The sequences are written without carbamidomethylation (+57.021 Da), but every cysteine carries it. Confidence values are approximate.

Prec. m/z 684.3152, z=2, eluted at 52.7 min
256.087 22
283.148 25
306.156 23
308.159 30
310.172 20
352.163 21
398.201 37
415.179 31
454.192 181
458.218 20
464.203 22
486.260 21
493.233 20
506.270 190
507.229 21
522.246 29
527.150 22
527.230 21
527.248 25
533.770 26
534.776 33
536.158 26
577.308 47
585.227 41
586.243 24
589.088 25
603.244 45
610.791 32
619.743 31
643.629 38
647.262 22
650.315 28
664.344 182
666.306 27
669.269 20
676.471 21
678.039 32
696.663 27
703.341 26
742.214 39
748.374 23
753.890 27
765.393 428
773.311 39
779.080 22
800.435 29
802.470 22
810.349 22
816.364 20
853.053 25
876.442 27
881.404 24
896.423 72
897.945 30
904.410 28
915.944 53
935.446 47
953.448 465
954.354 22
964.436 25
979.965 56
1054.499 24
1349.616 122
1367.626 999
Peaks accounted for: 415.179 (b4), 454.192 (b5-H2O), 506.270 (y4), 533.770 (y10++), 577.308 (y5), 585.227 (b6-H2O), 603.244 (b6), 610.791 (y12-H2O++), 664.344 (y6), 765.393 (y7), 773.311 (b8-H2O), 896.423 (y8), 935.446 (y9-H2O), 953.448 (y9), 1367.626 (parent)
Candidate sequences:
#1 EN[Deamidated]GLGMTSAPSFR 0.98
Chemical formula: C57H90N16O21S; Calculated monoisotopic mass: 1366.6187 Da; Precursor error: -2.1 ppm; Share of listed intensity explained: 67%; Backbone bonds with an ion: 7 of 12; Measured neutral mass: 1366.616 Da

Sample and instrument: Derived from Flavobacterium johnsoniae. The sample: medium: CYE medium. Digestion of the proteins employed trypsin. Instrument for these spectra: timsTOF Pro.